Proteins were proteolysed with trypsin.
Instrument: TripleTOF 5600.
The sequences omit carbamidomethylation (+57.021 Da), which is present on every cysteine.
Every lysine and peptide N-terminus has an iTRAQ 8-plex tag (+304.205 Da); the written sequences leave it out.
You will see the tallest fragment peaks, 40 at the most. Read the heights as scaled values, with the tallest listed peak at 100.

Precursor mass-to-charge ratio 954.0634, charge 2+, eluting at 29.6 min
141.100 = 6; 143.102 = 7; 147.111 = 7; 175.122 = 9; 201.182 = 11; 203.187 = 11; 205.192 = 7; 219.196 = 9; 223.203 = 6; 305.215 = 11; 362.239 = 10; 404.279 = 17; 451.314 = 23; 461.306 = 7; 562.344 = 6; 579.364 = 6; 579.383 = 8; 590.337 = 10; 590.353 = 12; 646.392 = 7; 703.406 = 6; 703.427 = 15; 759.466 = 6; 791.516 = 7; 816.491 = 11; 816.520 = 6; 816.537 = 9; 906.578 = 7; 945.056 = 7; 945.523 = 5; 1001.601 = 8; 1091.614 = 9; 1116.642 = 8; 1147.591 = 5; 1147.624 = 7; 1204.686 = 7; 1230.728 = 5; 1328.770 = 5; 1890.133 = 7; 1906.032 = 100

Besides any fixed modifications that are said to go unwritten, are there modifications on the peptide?
None.

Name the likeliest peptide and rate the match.
GVELLGQDLVQK
Confidence in the match: confident, 99%
Alternatives: none

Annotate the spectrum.
305.22 cleaved tag, 362.24 b1+, 451.31 y1+, 461.31 b2+, 562.34 a3+, 579.38 y2+, 590.35 b3+, 703.43 b4+, 791.52 y4+, 816.52 b5+, 906.58 y5+, 945.06 precursor-H2O++, 1001.60 b7+, 1116.64 b8+, 1328.77 b10+

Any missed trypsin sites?
The peptide contains none.

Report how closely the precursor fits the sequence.
Calculated m/z 954.0747 implies an error of -11.9 ppm.

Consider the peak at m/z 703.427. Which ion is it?
Peak m/z 703.427 -> b4+: the first 4 residues (GVEL), charge 1+.

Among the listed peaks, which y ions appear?
y1, y2, y4 and y5.